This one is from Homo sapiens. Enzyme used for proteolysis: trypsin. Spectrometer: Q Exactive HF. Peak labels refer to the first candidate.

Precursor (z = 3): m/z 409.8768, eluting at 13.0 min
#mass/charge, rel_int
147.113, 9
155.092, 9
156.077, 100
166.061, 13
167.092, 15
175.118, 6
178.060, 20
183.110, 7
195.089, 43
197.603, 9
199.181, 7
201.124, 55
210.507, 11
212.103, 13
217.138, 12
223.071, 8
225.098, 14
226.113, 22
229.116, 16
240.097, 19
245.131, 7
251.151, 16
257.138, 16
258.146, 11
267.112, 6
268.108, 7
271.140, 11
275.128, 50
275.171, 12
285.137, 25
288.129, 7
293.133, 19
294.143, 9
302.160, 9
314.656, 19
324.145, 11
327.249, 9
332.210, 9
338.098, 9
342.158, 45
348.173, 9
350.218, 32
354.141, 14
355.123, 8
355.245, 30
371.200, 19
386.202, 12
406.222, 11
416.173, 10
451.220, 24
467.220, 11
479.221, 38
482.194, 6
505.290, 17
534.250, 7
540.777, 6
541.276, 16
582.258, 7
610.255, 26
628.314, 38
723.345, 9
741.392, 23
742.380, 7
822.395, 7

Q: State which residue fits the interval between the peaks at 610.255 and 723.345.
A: The spacing of 113.090 matches leucine or isoleucine (L/I), whose residue mass is 113.084.

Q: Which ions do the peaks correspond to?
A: 156.077 y1, 167.092 a2, 195.089 b2, 275.128 y2-H2O, 293.133 y2, 324.145 b3-H2O, 342.158 b3, 350.218 int. VIH, 406.222 y3, 451.220 a4, 479.221 b4, 505.290 y4, 610.255 b5, 723.345 b6, 822.395 b7

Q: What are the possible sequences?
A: GHFHMIVIHH, 99%

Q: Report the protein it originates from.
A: Semenogelin-2 (SEMG2, Q02383), residues 121 to 130.

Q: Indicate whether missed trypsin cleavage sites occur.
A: No site was missed.

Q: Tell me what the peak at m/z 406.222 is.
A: The peak at m/z 406.222 comes from y3, that is, the last 3 residues (IHH), charge 1+.